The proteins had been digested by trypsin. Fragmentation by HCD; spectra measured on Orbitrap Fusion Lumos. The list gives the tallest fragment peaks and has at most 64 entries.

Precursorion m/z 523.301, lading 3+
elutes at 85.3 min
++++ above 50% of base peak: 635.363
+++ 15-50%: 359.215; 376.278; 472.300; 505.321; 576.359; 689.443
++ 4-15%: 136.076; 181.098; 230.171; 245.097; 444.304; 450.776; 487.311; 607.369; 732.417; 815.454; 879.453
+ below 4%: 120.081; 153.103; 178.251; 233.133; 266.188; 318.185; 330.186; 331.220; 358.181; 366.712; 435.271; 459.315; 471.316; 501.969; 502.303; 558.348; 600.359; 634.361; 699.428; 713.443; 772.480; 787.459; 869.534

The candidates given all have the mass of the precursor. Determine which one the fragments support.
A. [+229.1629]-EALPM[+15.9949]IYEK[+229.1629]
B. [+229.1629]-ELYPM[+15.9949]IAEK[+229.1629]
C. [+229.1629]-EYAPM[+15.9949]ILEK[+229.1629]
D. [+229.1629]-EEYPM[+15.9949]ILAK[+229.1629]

The peptide is [+229.1629]-ELYPM[+15.9949]IAEK[+229.1629] (B).

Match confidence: confident
Assigned peaks: imm(Y) at 136.076, cleaved tag at 230.171, internal PM[+15.9949] at 245.097, a1 at 331.220, internal PM[+15.9949]I at 358.181, b1 at 359.215, y1 at 376.278, a2 at 444.304, b2 at 472.300, y2-H2O at 487.311, p-CH4SO(3+) at 501.969, y2 at 505.321, y3-H2O at 558.348, y3 at 576.359, a3 at 607.369, b3 at 635.363, y4 at 689.443, b4 at 732.417, y5-CH4SO at 772.480, b5-CH4SO at 815.454, y6-CH4SO at 869.534, b5 at 879.453